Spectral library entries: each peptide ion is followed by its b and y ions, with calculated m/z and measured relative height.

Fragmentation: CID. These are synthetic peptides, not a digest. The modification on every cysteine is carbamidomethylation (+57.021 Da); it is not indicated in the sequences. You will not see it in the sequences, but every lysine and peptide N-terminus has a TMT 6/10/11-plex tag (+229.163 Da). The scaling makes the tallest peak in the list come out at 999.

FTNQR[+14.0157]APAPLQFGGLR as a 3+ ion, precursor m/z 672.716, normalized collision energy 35
288.203	20	y2
339.190	70	y6++
345.224	20	y3
377.239	140	b1
402.246	100	y4
444.259	440	y8++
445.756	420	b5++
478.286	130	b2
479.777	60	y9++
481.274	270	b6++
528.303	120	y10++
529.801	100	b7++
549.314	190	y5
563.822	140	y11++
565.319	569	b8++
592.329	260	b3
613.846	80	b9++
648.880	420	y12++
677.373	110	y6
712.910	130	y13++
720.388	370	b4
734.417	859	b11++
769.931	50	y14++
790.457	110	y7
807.951	170	b12++
820.455	420	y15++
836.462	330	b13++
864.973	979	b14++
887.510	599	y8
890.505	40	b5
921.515	629	b15++
958.547	110	y9
961.542	50	b6
1055.600	999	y10
1058.594	20	b7
1126.637	320	y11
1129.632	90	b8

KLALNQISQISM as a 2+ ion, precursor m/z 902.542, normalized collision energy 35
350.174	10	y3
563.871	559	b6++
587.428	80	b1
620.413	619	b7++
663.929	440	b8++
678.349	10	y6
700.512	60	b2
727.958	999	b9++
771.549	450	b3
784.500	809	b10++
806.408	10	y7
828.016	519	b11++
884.633	130	b4
998.676	90	b5
1126.735	130	b6
1239.819	220	b7
1326.851	80	b8
1454.910	30	b9

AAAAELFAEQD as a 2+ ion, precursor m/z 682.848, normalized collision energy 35
262.103	240	y2
301.207	40	b1
372.244	40	b2
391.146	80	y3
443.282	80	b3
462.183	240	y4
514.319	100	b4
609.251	270	y5
643.361	350	b5
722.336	130	y6
756.445	759	b6
851.378	50	y7
903.514	999	b7
922.415	40	y8
974.551	649	b8
993.452	60	y9
1064.490	30	y10
1103.593	549	b9

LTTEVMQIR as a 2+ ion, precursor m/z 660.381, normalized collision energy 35
288.203	40	y2
343.254	380	b1
416.262	80	y3
444.302	190	b2
545.350	130	b3
547.302	110	y4
646.370	739	y5
674.392	619	b4
773.461	769	b5
775.413	150	y6
876.461	330	y7
904.501	400	b6
977.508	999	y8
1032.560	619	b7
1145.644	280	b8

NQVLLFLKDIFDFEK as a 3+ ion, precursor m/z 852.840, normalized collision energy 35
344.213	40	b1
376.276	130	y1
472.272	100	b2
505.318	40	y2
514.287	20	y6++
571.340	130	b3
652.387	519	y3
684.424	130	b4
707.963	110	b8++
750.429	90	y8++
765.476	999	b9++
767.414	240	y4
797.508	160	b5
806.971	110	y9++
822.018	190	b10++
880.505	130	y10++
895.553	110	b11++
914.482	190	y5
937.047	140	y11++
944.577	140	b6
953.066	869	b12++
993.589	190	y12++
1026.600	70	b13++
1027.566	220	y6
1043.124	110	y13++
1057.661	40	b7
1091.122	150	b14++
1107.153	80	y14++
1142.593	90	y7
1499.851	20	y8
1529.946	10	b9
1760.004	10	y10

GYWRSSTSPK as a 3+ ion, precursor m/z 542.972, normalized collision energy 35
188.642	20	y1++
237.168	150	y2++
280.684	40	y3++
287.192	40	b1
331.208	10	y4++
376.276	290	y1
396.721	370	b4++
418.240	20	y6++
440.237	100	b5++
450.255	210	b2
473.328	999	y2
483.753	60	b6++
496.290	80	y7++
560.361	290	y3
577.793	110	b8++
589.330	70	y8++
626.320	80	b9++
636.334	350	b3
661.408	130	y4
670.862	60	y9++
748.440	150	y5
792.435	10	b4
835.472	240	y6
1067.547	10	b7
1154.579	30	b8

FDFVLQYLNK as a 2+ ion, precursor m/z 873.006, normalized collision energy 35
376.276	180	y1
377.239	180	b1
490.319	340	y2
492.266	999	b2
603.403	350	y3
639.334	410	b3
738.402	659	b4
766.466	569	y4
851.486	599	b5
894.525	380	y5
979.545	450	b6
1007.609	619	y6
1106.677	230	y7
1142.608	280	b7
1253.745	719	y8
1255.692	360	b8
1368.772	190	y9
1369.735	280	b9

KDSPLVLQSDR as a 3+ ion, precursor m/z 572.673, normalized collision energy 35
175.119	80	y1
294.218	60	b1++
351.731	999	b2++
377.178	20	y3
395.247	140	b3++
443.774	20	b4++
464.267	10	y8++
500.316	200	b5++
505.237	40	y4
549.850	230	b6++
565.296	10	y10++
606.392	160	b7++
618.321	70	y5
670.421	140	b8++
702.455	30	b2
713.937	30	b9++
717.389	60	y6
771.451	749	b10++
789.487	10	b3
830.473	20	y7
927.526	120	y8
999.624	10	b5
1014.558	230	y9
1098.692	20	b6
1129.585	10	y10

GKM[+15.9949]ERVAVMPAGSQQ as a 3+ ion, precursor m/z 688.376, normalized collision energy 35
587.278	250	y6
588.352	96	b6++
623.871	58	b7++
673.405	250	b8++
718.319	58	y7
738.925	768	b9++
791.485	135	b3
822.970	461	b11++
851.481	403	b12++
894.997	577	b13++
959.026	999	b14++

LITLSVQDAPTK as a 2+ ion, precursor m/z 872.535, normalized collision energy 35
343.254	130	b1
376.276	90	y1
456.338	170	b2
477.323	40	y2
557.386	170	b3
574.376	400	y3
644.869	80	y10++
645.413	999	y4
670.470	190	b4
757.502	200	b5
760.440	150	y5
856.570	90	b6
888.499	140	y6
984.629	150	b7
987.567	110	y7
1074.599	280	y8
1099.656	819	b8
1170.693	250	b9
1187.683	110	y9
1288.731	190	y10
1368.794	20	b11
1401.815	110	y11

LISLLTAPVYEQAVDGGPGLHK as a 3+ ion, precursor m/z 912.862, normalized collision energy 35
313.713	23	y3++
342.224	34	y4++
343.254	136	b1
376.276	613	y1
390.750	307	y5++
419.261	125	y6++
447.772	840	y7++
456.338	148	b2
505.285	340	y8++
513.335	715	y2
543.370	204	b3
554.819	125	y9++
590.338	170	y10++
626.419	170	y3
654.367	79	y11++
656.454	284	b4
683.440	159	y4
718.888	102	y12++
769.539	545	b5
780.493	659	y5
800.420	204	y13++
837.514	397	y6
849.954	79	y14++
870.586	659	b6
894.536	999	y7
898.481	431	y15++
933.999	193	y16++
941.623	999	b7
984.523	250	y17++
1009.563	840	y8
1038.676	57	b8
1041.065	238	y18++
1097.607	91	y19++
1108.631	443	y9
1137.745	409	b9
1141.123	238	y20++
1179.668	307	y10
1181.154	420	b21++
1197.665	227	y21++
1300.808	148	b10
1307.727	57	y11
1429.850	193	b11
1436.770	45	y12
1557.909	79	b12
1599.833	57	y13
1628.946	79	b13
1728.015	91	b14
1795.954	57	y15
1843.041	375	b15
1900.063	57	b16
1957.084	102	b17

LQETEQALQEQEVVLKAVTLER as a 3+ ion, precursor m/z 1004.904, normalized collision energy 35
304.162	20	y2
343.254	120	b1
344.703	20	y6++
417.246	50	y3
471.313	190	b2
518.293	190	y4
523.332	50	y7++
579.874	120	y8++
600.355	280	b3
617.362	130	y5
629.408	140	y9++
678.942	330	y10++
688.399	370	y6
701.403	200	b4
743.464	100	y11++
807.493	380	y12++
830.446	410	b5
872.014	170	y13++
936.044	210	y14++
958.504	390	b6
992.586	130	y15++
1028.104	160	y16++
1029.541	639	b7
1045.657	310	y7
1092.134	280	y17++
1142.625	549	b8
1156.655	170	y18++
1158.741	400	y8
1163.157	300	b16++
1198.676	490	b17++
1207.179	579	y19++
1248.210	519	b18++
1257.809	450	y9
1270.684	320	b9
1271.700	240	y20++
1298.734	210	b19++
1335.729	470	y21++
1355.276	20	b20++
1356.878	220	y10
1399.727	320	b10
1419.797	999	b21++
1485.920	170	y11
1527.785	60	b11
1613.979	130	y12
1656.828	140	b12
1743.021	110	y13
1755.896	110	b13
1854.965	120	b14
1871.080	50	y14
1968.049	60	b15
1984.164	50	y15

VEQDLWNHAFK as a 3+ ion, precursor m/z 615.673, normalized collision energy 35
329.239	30	b1
366.224	200	y4++
376.276	230	y1
423.245	110	y5++
458.281	50	b2
516.285	80	y6++
523.344	999	y2
572.827	909	y7++
586.340	20	b3
594.381	719	y3
626.320	310	b8++
661.838	420	b9++
701.367	669	b4
731.440	170	y4
735.372	130	b10++
758.891	20	y10++
814.451	310	b5
845.483	190	y5
1000.530	180	b6
1114.573	270	b7